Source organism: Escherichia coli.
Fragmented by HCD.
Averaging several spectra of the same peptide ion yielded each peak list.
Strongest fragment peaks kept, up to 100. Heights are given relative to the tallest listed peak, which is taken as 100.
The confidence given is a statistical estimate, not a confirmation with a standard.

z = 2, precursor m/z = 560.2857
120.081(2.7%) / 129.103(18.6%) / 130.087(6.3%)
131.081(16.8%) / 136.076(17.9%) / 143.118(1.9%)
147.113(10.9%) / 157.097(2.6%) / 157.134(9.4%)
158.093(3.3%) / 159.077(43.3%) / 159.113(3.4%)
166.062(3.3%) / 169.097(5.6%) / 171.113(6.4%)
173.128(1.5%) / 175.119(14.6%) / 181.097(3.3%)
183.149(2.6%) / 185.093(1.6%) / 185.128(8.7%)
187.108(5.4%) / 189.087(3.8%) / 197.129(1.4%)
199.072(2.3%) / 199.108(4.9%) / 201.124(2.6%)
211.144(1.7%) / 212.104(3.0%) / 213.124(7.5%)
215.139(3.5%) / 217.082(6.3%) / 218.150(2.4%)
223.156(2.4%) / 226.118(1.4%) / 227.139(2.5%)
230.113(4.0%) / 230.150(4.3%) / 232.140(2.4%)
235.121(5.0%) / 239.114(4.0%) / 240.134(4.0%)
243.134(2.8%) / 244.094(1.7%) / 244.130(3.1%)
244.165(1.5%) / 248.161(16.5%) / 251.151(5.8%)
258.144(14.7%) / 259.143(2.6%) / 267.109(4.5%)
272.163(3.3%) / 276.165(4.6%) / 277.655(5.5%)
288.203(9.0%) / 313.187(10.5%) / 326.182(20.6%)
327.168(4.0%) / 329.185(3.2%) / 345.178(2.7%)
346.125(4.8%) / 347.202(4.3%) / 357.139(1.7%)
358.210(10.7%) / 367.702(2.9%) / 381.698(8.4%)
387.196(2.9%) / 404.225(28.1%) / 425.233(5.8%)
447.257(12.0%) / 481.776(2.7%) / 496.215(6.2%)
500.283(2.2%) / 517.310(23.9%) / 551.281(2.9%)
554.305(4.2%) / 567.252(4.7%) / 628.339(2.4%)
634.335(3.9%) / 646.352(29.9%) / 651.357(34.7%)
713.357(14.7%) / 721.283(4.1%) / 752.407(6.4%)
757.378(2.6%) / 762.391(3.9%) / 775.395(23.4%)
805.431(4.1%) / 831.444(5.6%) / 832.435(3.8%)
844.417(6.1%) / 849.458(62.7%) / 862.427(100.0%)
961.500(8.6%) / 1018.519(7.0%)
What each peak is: y1 175.119; y2 276.165; y3 347.202; y4 404.225; y5 517.310; y6 646.352; y7 775.395; y8 862.427; y9 961.500; y10 1018.519; b2 159.077; b3 258.144; b4 345.178; y1-NH3 158.093; y2-NH3 259.143; y4-NH3 387.196; y5-NH3 500.283; y6-H2O 628.339; y7-H2O 757.378; b3-H2O 240.134; b4-H2O 327.168; a2 131.081; a3 230.150; p-H2O 2+ 551.281; internal GV-CO 129.103; internal LG-CO 143.118; internal GV 157.097; internal VS-CO 159.113; internal VS-H2O 169.097; internal LG 171.113; internal VS 187.108; internal SE-CO 189.087; internal SE-H2O 199.072; internal GAT-H2O 212.104; internal EL-CO 215.139; internal SE 217.082; internal GVS-H2O 226.118; internal GAT 230.113; internal EL 243.134; internal GVS 244.130; internal SEE 346.125
Putative peptide: TGVSEELGATR
Probability: 99%
Monoisotopic mass: 1118.5568 Da | Backbone bonds with an ion: 10 of 10 | From protein: 1-deoxyxylulose-5-phosphate synthase YajO (yajO, P77735) | Protein positions: 255-265